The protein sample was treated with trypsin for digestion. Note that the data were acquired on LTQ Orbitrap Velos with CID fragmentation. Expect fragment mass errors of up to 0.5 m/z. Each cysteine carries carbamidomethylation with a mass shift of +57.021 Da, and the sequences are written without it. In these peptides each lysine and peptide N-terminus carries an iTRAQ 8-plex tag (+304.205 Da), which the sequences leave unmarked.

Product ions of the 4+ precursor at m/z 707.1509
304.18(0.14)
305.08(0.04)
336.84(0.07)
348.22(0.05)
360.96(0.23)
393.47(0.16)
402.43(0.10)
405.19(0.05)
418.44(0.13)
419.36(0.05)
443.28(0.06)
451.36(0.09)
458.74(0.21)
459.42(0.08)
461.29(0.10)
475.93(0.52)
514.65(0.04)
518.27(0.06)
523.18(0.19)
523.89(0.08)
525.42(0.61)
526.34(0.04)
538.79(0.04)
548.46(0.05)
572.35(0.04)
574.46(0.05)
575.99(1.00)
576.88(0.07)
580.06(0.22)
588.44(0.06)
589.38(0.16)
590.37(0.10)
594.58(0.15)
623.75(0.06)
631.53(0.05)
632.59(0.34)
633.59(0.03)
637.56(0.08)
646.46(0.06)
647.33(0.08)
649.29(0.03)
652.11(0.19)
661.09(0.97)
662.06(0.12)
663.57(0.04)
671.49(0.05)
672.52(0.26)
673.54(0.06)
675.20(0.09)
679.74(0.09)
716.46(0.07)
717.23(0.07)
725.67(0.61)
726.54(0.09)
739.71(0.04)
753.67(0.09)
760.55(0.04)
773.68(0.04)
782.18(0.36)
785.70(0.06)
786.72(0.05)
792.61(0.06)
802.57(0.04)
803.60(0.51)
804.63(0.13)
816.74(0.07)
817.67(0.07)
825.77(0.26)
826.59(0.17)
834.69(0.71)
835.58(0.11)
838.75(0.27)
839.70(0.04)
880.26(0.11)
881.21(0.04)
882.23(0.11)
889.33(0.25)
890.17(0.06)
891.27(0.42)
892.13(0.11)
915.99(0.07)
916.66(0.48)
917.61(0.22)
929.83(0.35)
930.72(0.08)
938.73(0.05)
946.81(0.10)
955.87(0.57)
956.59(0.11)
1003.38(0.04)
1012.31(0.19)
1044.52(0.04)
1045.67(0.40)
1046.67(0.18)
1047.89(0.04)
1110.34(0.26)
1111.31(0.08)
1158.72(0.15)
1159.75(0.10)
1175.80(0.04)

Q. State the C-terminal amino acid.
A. K = lysine.

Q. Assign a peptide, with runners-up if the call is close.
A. NGLTLIELW(diox)EGLTVDDIRK (prob. 0.90)

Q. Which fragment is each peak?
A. y3^2 at 360.96; y4^2 at 418.44; y1 at 451.36; y5^2 at 475.93; y6^2 at 525.42; b3-NH3 at 572.35; y7^2 at 575.99; b3 at 589.38; y12^3 at 594.58; y8^2 at 632.59; y13^3 at 637.56; y9-H2O^2 at 652.11; y9^2 at 661.09; b4-H2O at 672.52; b4-H2O isotope at 673.54; y14^3 at 675.20; y10^2 at 725.67; b10^2 at 753.67; b11^2 at 782.18; b5 at 803.60; b5 isotope at 804.63; y11^2 at 834.69; b12^2 at 838.75; b13-H2O^2 at 880.26; y12-H2O^2 at 882.23; b13^2 at 889.33; y12^2 at 891.27; b6 at 916.66; b6 isotope at 917.61; b14-H2O^2 at 929.83; b14^2 at 938.73; y13^2 at 955.87; y14^2 at 1012.31; b7 at 1045.67; b7 isotope at 1046.67; b17^2 or y16-H2O^2 at 1110.34; b8 at 1158.72; b8 isotope at 1159.75; y17^2 at 1175.80

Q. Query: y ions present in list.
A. y1, y3, y4, y5, y6, y7, y8, y9, y10, y11, y12, y13, y14 and y17.

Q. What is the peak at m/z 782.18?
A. m/z 782.18 = b11^2; the first 11 residues (NGLTLIELWEG), charge 2+.